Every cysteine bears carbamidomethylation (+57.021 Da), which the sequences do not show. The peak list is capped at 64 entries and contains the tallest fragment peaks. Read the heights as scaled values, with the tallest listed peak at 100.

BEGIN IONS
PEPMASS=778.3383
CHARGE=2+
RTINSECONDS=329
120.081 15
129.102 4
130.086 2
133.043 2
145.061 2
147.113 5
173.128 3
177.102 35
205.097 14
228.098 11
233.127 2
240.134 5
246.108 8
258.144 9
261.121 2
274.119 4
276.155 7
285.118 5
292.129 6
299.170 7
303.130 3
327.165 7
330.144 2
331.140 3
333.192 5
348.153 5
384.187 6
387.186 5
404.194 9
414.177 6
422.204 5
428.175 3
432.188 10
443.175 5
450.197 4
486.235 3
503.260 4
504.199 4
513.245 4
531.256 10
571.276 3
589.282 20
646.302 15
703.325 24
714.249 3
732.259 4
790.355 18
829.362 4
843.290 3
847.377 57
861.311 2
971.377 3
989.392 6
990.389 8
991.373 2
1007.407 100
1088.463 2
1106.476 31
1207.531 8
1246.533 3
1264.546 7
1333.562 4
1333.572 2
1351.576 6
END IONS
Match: GFSGTVCGSGGPSEEK
Posterior probability: 99%
Also possible: none close
Mass error: +0.0 ppm; Cleavages seen: 12 of 15; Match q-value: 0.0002; Neutral mass: 1554.662 Da
Interpreted peaks:
- 147.11: y1
- 276.16: y2
- 589.28: y5
- 646.30: y6
- 703.33: y7
- 790.36: y8
- 847.38: y9
- 1007.41: y10
- 1106.48: y11
- 1207.53: y12
- 1264.55: y13
- 1351.58: y14
- 205.10: b2
- 292.13: b3
- 450.20: b5
- 129.10: y1-H2O
- 130.09: y1-NH3
- 258.14: y2-H2O
- 387.19: y3-H2O
- 571.28: y5-H2O
- 829.36: y9-H2O
- 989.39: y10-H2O
- 990.39: y10-NH3
- 1088.46: y11-H2O
- 1246.53: y13-H2O
- 1333.57: y14-H2O
- 274.12: b3-H2O
- 331.14: b4-H2O
- 432.19: b5-H2O
- 531.26: b6-H2O
- 177.10: a2
- 422.20: a5
- 145.06: internal-SG
- 228.10: internal-SGT-H2O
- 246.11: internal-SGT
- 443.18: internal-PSEE
- 120.08: imm. F
- 133.04: imm. C(cam)

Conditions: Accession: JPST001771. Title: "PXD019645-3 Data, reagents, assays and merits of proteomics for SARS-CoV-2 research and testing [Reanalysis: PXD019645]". Conditions of this sample: material: cells. Digestion protease: trypsin. Instrument used: Orbitrap Fusion Lumos.